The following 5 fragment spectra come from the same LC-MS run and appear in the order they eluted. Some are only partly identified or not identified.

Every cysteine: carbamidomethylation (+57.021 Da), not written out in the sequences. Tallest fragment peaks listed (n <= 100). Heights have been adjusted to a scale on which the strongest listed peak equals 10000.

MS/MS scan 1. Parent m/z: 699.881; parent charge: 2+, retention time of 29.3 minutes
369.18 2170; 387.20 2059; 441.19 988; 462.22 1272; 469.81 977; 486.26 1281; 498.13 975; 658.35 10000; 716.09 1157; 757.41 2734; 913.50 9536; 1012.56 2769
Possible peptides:
  GTDLVEDVVINPK [0.60]
Measured neutral mass: 1397.747 Da
Peak labels:
  913.50 y(8)
  1012.56 y(9)
  486.26 b(5)
  369.18 b(4)-H2O

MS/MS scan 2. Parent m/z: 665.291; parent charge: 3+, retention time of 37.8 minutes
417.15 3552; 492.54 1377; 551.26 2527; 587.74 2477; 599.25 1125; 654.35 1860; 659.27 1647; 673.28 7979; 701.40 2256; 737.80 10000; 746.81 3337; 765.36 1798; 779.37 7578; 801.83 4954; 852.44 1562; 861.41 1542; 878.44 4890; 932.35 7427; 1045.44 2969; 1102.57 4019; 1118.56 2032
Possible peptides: no peptide assigned
Measured neutral mass: 1992.851 Da

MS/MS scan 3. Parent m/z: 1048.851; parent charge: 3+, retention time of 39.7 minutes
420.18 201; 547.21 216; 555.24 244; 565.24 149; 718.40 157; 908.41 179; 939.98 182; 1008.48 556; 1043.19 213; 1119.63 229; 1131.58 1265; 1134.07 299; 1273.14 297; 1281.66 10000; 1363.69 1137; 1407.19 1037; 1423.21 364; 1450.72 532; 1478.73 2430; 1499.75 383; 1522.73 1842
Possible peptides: not identified
Measured neutral mass: 3143.531 Da

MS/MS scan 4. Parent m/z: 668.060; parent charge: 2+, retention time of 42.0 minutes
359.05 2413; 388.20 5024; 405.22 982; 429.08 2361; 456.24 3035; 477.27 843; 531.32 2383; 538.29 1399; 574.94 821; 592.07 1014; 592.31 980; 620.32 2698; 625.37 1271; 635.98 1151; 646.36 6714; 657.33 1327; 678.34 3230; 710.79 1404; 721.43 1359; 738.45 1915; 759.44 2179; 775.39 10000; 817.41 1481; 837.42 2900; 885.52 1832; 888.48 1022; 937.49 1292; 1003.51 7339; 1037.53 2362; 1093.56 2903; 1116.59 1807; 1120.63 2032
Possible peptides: unknown
Measured neutral mass: 1334.105 Da
A peptide near this m/z would explain some peaks: VNKPSVIFIDEIDALATR (3+, m/z 667.71): y(5) 531.32, b(7) 738.45, y(7) 759.44, b(8) 885.52, y(9) 1003.51, y(10) 1116.59

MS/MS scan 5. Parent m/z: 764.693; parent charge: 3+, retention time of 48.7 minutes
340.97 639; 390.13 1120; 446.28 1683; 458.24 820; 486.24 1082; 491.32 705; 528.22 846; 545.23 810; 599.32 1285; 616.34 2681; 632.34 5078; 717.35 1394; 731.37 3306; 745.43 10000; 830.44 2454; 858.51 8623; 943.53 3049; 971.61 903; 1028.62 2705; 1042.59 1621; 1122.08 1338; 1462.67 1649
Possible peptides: no reliable match
Measured neutral mass: 2291.057 Da

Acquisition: Sampled organism(s): Arabidopsis thaliana. Experimental condition: strain: Col-0; time: 2.5 weeks growth; medium: soil, 16 hour photoperiod. The peptides result from digestion with trypsin. For these measurements the instrument was Q Exactive.